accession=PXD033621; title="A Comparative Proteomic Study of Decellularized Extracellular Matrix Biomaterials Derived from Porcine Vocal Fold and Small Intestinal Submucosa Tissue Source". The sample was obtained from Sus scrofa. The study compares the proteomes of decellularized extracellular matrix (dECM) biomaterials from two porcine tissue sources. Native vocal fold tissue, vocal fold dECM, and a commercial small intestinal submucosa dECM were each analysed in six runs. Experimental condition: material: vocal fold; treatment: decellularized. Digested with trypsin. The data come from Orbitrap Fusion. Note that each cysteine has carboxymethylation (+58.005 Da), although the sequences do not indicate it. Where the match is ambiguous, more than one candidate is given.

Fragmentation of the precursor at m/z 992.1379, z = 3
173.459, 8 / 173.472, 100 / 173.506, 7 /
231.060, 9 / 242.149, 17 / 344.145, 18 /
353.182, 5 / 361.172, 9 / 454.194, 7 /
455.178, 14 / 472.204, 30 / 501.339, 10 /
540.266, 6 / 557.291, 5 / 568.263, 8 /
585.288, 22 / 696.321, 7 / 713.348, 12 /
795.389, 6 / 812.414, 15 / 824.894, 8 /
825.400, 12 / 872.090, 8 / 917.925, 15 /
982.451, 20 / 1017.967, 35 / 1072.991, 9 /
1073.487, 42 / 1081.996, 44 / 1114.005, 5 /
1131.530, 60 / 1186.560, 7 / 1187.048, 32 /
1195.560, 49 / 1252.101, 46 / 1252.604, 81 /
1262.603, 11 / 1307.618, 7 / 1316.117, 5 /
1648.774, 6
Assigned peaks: {"501.339": "y4+", "1262.603": "y10+", "1648.774": "y14+", "824.894": "y14++", "917.925": "y16++ +AD", "982.451": "y17++ +E", "1017.967": "y18++ +A", "1081.996": "y19++ +Q", "1131.530": "y20++ +V", "1195.560": "y21++ +Q", "1252.101": "y22++ +L", "231.060": "b2+ +N(deam)D", "344.145": "b3+ +L", "472.204": "b4+ +Q", "585.288": "b5+ +L", "713.348": "b6+ +Q", "812.414": "b7+ +V", "1072.991": "y19-H2O++", "1073.487": "y19-NH3++", "1186.560": "y21-H2O++", "1187.048": "y21-NH3++", "1307.618": "y23-NH3++", "454.194": "b4-H2O+", "455.178": "b4-NH3+", "568.263": "b5-NH3+", "696.321": "b6-NH3+", "795.389": "b7-NH3+", "557.291": "a5+", "242.149": "int LQ", "825.400": "y14++ isotope", "1252.604": "y22++ isotope"}
Match: N(deam)DLQLQVQAEADSLADAEERCDQLIK
Chance of being right: 85%
Not ruled out: none of these, 15%
Mods: deamidation on N1; Monoisotopic mass: 2973.3873 Da; Explained intensity: 81%; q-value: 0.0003; Order not fixed by the main ion series: N1-D2, A11-D12, S13-D16, A17-D22, Q23-K26